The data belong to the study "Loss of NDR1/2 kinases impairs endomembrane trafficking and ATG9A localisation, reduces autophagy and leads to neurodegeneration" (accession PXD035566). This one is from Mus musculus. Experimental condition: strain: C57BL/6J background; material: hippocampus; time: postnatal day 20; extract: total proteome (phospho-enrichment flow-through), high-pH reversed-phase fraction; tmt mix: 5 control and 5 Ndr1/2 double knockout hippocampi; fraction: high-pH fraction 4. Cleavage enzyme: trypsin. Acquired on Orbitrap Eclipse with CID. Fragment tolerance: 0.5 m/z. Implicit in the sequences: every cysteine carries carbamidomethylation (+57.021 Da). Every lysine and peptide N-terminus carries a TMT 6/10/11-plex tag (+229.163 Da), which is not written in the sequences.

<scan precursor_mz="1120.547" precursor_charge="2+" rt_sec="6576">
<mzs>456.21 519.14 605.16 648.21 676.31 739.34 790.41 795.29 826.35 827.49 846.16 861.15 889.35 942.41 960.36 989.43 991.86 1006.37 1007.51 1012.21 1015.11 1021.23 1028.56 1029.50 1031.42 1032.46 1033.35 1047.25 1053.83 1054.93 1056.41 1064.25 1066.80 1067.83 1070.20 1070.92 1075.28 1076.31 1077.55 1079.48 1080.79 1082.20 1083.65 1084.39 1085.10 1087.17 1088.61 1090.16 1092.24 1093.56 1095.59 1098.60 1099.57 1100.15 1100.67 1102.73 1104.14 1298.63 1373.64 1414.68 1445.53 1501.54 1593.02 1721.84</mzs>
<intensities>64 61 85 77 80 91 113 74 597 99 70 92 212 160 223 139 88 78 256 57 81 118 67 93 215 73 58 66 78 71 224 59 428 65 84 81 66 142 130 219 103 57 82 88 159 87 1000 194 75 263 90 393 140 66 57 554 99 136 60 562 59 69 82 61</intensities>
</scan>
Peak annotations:
y8	826.35
b10	1414.68
b5	942.41
y13	1298.63
y8 13C	827.49
b6	1029.50
y7	739.34
y11	1083.65
y15	1593.02
b3	648.21
b4	795.29
b11	1501.54
y4	456.21
b2	519.14
y16	1721.84
y14	1445.53
Sequences that fit:
- CEEFFSQAADSPSVPALR, probability 0.99
PTMs: only the fixed ones; Monoisotopic mass: 2239.0782 Da; Matched intensity: 24%; Protein: Dystonin (Dst, Q91ZU6); Location: 1129-1146; Organism: Mus musculus